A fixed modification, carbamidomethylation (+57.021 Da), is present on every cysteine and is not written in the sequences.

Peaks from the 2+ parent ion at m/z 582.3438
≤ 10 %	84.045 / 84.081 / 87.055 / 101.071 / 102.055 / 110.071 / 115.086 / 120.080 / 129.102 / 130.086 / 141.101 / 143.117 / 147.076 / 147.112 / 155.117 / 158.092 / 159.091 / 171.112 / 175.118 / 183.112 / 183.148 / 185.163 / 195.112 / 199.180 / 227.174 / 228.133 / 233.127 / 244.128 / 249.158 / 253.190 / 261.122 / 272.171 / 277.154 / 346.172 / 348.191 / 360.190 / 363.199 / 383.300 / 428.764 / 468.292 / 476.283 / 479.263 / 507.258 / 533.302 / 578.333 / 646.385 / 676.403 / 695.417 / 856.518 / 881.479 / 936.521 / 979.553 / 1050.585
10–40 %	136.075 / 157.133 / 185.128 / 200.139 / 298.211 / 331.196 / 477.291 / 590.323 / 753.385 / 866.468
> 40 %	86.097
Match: LALLYGGITSR
Confidence: 99%
Explained intensity: 63%
Cleavages seen: 9 of 10
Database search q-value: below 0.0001
Protein's organism: Phaeodactylum tricornutum
Order not fixed by the main ion series: T9-S10
Identified fragments:
- 86.097: Imm-L/I
- 136.075: Imm-Y
- 143.117: int(GI-CO)
- 157.133: a2
- 158.092: y1-NH3
- 171.112: int(GI)
- 175.118: y1
- 185.128: b2
- 199.180: int(LL-CO)
- 227.174: int(LL)
- 228.133: int(GGI)
- 249.158: int(LY-CO)
- 277.154: int(LY)
- 298.211: b3
- 346.172: y3-NH3
- 363.199: y3
- 476.283: y4
- 533.302: y5
- 590.323: y6
- 753.385: y7
- 866.468: y8
- 979.553: y9
- 1050.585: y10

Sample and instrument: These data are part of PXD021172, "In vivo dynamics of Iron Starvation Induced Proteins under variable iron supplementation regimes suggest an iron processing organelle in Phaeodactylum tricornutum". The sample analysed here came from Phaeodactylum tricornutum. Recorded for this sample: material: cells. Enzyme: trypsin. Mass spectrometer: Q Exactive Plus.